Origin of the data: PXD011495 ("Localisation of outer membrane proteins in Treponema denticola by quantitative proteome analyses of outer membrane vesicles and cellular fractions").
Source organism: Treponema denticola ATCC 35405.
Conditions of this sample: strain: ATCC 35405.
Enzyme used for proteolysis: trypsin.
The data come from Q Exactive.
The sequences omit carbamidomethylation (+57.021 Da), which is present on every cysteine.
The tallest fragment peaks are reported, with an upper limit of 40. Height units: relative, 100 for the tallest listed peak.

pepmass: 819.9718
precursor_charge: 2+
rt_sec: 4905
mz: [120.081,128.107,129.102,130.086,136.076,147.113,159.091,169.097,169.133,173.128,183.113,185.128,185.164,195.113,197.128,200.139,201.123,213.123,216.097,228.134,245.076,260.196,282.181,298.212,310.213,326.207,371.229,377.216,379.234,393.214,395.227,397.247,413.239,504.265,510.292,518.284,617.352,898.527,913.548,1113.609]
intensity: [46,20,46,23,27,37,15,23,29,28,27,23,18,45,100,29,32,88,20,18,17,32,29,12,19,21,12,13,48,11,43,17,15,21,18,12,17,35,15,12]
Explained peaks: 213.123: b2, 129.102: y1-H2O, 195.113: b2-H2O, 395.227: b4-H2O, 147.113: y1, 898.527: y8, 201.123: internal IS, 260.196: y2, 200.139: internal LN-CO, 282.181: internal PAL, 173.128: internal IS-CO, 183.113: internal IS-H2O, 169.097: internal PA, 130.086: y1-NH3, 185.128: a2, 326.207: b3, 504.265: y4, 128.107: a1, 216.097: internal NT, 510.292: internal PALID, 228.134: internal LN, 245.076: internal DE, 617.352: y5, 413.239: b4, 298.212: a3, 1113.609: y10, 371.229: y3-H2O
ID: [+42.0106]-LGISLNTPALIDELK [good]
Modifications: acetylation on the N-terminus; Formula: C74H127N17O24; Backbone bonds with an ion: 9 of 14; Source protein: Aspartate ammonia-lyase, putative (TDE_1993, Q73L72); Taxon: Treponema denticola; Measured neutral mass: 1637.929 Da; Order taken from the database: L1-G2, N6-T7, P8-L10, D12-E13